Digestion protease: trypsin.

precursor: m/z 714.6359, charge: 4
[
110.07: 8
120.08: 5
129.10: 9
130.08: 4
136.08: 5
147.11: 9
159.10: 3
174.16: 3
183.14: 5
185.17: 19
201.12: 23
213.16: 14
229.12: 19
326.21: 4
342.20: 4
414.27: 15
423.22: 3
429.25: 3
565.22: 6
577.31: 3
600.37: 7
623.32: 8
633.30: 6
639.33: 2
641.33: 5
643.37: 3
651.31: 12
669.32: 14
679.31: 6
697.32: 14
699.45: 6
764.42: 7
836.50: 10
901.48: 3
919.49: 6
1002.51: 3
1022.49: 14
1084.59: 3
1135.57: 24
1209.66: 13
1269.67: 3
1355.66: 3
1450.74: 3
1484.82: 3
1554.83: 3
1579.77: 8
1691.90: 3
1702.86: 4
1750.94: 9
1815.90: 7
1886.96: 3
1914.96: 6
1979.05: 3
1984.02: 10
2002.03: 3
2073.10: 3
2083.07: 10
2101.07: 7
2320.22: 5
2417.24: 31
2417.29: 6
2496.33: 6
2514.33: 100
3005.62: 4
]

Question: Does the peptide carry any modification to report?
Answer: Nope.

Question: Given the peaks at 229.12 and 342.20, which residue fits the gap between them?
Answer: It works out to 113.08, which fits leucine or isoleucine (L/I) (residue mass 113.08).

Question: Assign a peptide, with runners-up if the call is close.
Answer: DLIPPLDILDHEKEYEVHVSVPGIK
Confidence: 0.99

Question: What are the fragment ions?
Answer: 110.07 imm(H); 129.10 y1-18; 136.08 imm(Y); 201.12 a2; 229.12 b2; 342.20 b3; 414.27 y4; 423.22 internal PPLD; 600.37 y6; 764.42 b7; 836.50 y8; 1209.66 y11-18; 1484.82 y13; 1750.94 y15; 1979.05 y17; 2002.03 b17-18; 2320.22 y20; 2417.29 y21; 2496.33 y22-18; 2514.33 y22

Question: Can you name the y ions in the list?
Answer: y4, y6, y8, y13, y15, y17, y20, y21 and y22.

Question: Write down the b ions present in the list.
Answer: b2, b3 and b7.